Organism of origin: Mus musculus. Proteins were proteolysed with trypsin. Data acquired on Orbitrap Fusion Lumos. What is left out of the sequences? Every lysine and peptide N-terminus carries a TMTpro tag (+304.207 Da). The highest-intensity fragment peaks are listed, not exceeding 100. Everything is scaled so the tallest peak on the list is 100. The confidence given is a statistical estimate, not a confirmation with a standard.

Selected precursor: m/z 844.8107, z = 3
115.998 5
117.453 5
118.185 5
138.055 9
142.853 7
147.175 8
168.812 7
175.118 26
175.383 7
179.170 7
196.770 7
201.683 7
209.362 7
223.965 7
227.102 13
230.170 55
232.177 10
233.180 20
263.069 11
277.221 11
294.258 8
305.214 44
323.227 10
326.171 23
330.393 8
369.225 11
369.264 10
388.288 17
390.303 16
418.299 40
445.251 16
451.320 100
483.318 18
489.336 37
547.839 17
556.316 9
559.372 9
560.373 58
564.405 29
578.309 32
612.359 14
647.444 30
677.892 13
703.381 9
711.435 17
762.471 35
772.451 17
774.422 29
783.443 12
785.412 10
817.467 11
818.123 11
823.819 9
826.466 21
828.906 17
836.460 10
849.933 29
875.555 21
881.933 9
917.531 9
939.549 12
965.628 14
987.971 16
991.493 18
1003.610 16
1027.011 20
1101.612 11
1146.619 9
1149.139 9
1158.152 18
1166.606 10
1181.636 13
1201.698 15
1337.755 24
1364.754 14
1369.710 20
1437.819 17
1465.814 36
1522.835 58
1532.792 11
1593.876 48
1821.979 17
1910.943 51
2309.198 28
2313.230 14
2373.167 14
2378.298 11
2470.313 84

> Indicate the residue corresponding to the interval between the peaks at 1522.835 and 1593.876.
It works out to 71.041, which fits alanine (A) (residue mass 71.037).

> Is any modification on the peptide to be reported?
Yes. Mods: oxidation on M12.

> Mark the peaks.
ion	m/z
y1	451.320
b8	1522.835
b9	1593.876
whole tag	305.214
b7	1465.814
y4-CH4SO	762.471
y3-CH4SO	647.444
y2	564.405
b6	1337.755
y5-CH4SO	875.555
y4	826.466
b3 2+	483.318
y3	711.435
a7	1437.819
b11	1821.979
b4 2+	547.839
y7-CH4SO	1003.610
b5 2+	612.359
b3	965.628
y5	939.549
b1 2+	369.264

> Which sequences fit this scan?
1) KVEEENQGAIDM[Oxidation]IK - 99%

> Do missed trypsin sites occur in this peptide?
1 found, after K1.

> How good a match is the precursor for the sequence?
The calculated m/z comes out at 844.8102, for an error of +0.6 ppm.

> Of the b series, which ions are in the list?
b1, b3, b4, b5, b6, b7, b8, b9 and b11.

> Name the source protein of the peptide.
Cytospin-B (Specc1, Q5SXY1), residues 496 to 509.